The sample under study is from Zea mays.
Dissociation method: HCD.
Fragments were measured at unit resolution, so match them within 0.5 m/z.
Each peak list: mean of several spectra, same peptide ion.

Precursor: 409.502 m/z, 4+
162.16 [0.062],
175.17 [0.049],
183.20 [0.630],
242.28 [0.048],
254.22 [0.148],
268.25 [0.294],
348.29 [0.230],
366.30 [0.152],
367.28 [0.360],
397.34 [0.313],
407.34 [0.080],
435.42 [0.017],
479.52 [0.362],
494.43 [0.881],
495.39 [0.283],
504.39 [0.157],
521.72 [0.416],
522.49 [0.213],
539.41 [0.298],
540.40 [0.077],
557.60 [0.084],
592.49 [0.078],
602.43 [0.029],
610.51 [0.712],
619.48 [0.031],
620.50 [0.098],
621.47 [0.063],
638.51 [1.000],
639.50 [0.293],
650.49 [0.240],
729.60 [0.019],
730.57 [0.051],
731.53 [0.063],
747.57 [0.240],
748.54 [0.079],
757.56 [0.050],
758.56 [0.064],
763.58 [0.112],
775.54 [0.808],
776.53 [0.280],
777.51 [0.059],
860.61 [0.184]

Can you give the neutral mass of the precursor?
Applying (m/z − 1.00728) × 4 yields 1633.979 Da.

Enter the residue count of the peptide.
The peptide is 15 residues long.

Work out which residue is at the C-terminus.
K, that is, lysine.

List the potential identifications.
RPALTVHPIGVPHLK (0.99)

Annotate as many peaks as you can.
397.34 = y3, 494.43 = y4, 650.49 = y6, 763.58 = y7, 860.61 = y8, 366.30 = y10^3, 254.22 = b2, 539.41 = b5, 638.51 = b6, 775.54 = b7, 521.72 = b10^2, 348.29 = b10^3, 242.28 = y2-H2O, 757.56 = b7-H2O, 758.56 = b7-NH3, 610.51 = a6, 747.57 = a7, 495.39 = y4 13C, 540.40 = b5 13C, 639.50 = b6 13C, 776.53 = b7 13C

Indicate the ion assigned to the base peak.
The identity of the m/z 638.51 peak is b6: the first 6 residues (RPALTV), charge 1+.